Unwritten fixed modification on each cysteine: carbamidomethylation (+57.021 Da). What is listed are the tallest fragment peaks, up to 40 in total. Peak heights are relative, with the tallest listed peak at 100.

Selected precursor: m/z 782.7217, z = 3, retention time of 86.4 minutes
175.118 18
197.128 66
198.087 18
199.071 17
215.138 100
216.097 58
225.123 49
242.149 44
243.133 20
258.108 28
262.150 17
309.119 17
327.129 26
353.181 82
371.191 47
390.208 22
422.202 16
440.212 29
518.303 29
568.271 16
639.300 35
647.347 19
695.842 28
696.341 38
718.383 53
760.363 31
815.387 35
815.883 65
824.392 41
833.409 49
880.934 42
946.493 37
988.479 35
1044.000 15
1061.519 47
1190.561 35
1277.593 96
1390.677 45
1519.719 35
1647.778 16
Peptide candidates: {"ELQSQIQELSEDLDAEKQSR": "confident"}
PTMs: none
Monoisotopic mass: 2345.1347 Da
Matched intensity: 88%
Cleavages seen: 17 of 19
From protein: Non-muscle myosin II heavy chain (Q8SWQ7)
Position in protein: 1116-1135
Neutral mass: 2345.143 Da
Residues whose order the peaks leave open: E1-L2, S4-Q5
Peak identities: 215.138 (a2); 1277.593 (y11); 353.181 (b3-18); 815.883 (y14-17^2+); 216.097 (int(QS)); 718.383 (y6); 833.409 (y7); 225.123 (b2-18); 371.191 (b3); 1061.519 (y9); 1390.677 (y12); 242.149 (int(LQ)); 880.934 (y15^2+); 824.392 (y14^2+); 696.341 (y12^2+ iso1); 946.493 (y8); 988.479 (y17^2+); 639.300 (y11^2+); 1519.719 (y13); 1190.561 (y10); 760.363 (y13^2+); 440.212 (b4-18); 518.303 (y4); 258.108 (int(QE)); 695.842 (y12^2+); 390.208 (y3); 243.133 (b2); 647.347 (y5); 175.118 (y1); 198.087 (int(QS-18)); 262.150 (y2); 1647.778 (y14); 568.271 (b5-18); 1044.000 (y18-17^2+)

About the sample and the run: The study's record names Homo sapiens and Doryteuthis pealeii. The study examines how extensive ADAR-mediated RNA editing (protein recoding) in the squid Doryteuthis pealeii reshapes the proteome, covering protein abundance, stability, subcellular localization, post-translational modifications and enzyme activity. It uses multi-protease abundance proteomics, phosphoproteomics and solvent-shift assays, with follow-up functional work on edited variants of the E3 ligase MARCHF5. Peptides were generated by digestion with trypsin. The fragmentation method was HCD, and the measurements were made on Orbitrap Exploris 480.